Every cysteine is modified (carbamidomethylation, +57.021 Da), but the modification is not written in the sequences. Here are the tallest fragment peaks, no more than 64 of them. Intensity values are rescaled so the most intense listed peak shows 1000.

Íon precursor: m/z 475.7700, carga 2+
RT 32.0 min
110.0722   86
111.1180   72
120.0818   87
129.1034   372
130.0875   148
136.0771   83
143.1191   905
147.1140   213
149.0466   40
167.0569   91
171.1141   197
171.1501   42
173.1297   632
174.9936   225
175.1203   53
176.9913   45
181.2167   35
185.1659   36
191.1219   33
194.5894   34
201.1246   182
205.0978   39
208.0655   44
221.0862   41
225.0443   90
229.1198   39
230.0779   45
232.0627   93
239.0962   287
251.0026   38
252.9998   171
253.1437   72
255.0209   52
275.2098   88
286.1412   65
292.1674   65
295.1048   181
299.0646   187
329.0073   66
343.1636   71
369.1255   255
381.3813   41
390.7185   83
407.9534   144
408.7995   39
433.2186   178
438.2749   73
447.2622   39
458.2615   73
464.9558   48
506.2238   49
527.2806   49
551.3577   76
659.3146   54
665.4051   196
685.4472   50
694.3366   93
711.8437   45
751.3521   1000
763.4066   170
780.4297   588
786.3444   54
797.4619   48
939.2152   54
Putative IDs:
* GLDNLYKK (0.90)
Modified residues: none
Precursor mass error: +2.3 ppm
Bond coverage: 7 of 7
Observed mass: 949.525 Da
Peaks accounted for: 147.1140: y1 | 275.2098: y2 | 438.2749: y3 | 551.3577: y4 | 665.4051: y5 | 780.4297: y6 | 390.7185: y6++ | 447.2622: y7++ | 171.1141: b2 | 286.1412: b3 | 129.1034: y1-H2O | 130.0875: y1-NH3 | 763.4066: y6-NH3 | 659.3146: b6-NH3 | 143.1191: a2 | 343.1636: LDN internal | 136.0771: immonium Y

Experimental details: The analysed material came from Homo sapiens. Proteins were cut into peptides with trypsin. Fragmentation mode: HCD.